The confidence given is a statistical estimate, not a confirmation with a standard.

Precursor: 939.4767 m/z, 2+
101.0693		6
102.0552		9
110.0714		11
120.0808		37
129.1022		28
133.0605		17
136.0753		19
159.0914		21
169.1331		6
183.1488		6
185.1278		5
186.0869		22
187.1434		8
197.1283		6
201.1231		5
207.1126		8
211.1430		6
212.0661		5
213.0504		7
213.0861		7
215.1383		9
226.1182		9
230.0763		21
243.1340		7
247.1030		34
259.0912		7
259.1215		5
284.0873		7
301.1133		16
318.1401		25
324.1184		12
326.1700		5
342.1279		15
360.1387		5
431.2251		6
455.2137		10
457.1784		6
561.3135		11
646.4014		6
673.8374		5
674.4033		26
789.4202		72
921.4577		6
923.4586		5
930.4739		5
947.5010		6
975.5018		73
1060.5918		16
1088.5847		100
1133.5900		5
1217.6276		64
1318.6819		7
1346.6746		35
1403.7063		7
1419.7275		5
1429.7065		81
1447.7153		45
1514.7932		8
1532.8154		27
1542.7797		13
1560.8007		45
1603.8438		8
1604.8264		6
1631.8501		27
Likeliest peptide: RVSAFIDWIEETIANN
Conf.: very high, 99%
Modified residues: none | Chemical formula: C84H128N22O27 | Monoisotopic mass: 1876.9319 Da | Error: +3.7 ppm | Matched intensity: 82% | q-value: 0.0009 | Order taken from the database: R1-F5
Ions assigned: Imm-E (102.0552), Imm-F (120.0808), y1 (133.0605), Imm-W (159.0914), internal IA (185.1278), internal AN (186.0869), internal TI-CO (187.1434), internal TI-H2O (197.1283), internal TI (215.1383), y2-NH3 (230.0763), internal IE (243.1340), y2 (247.1030), internal EE (259.0912), y3-NH3 (301.1133), y3 (318.1401), internal EET-H2O (342.1279), internal EET (360.1387), y4 (431.2251), b5 (561.3135), a6 (646.4014), b11 2+ (673.8374), b6 (674.4033), b7 (789.4202), precursor-H2O 2+ (930.4739), a8 (947.5010), b8 (975.5018), a9 (1060.5918), b9 (1088.5847), b10 (1217.6276), a11 (1318.6819), b11 (1346.6746), a12 (1419.7275), b12-H2O (1429.7065), b12 (1447.7153), a13 (1532.8154), b13-H2O (1542.7797), b13 (1560.8007), a14 (1603.8438), b14 (1631.8501)

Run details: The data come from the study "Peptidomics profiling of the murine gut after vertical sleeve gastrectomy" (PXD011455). Organism(s): Mus musculus. The sample: extract: 80% acetonitrile supernatant, HLB solid phase extraction, reduced and alkylated peptides. Take into account that no protease digestion was applied to these peptides. Tandem mass spectra were obtained on Q Exactive.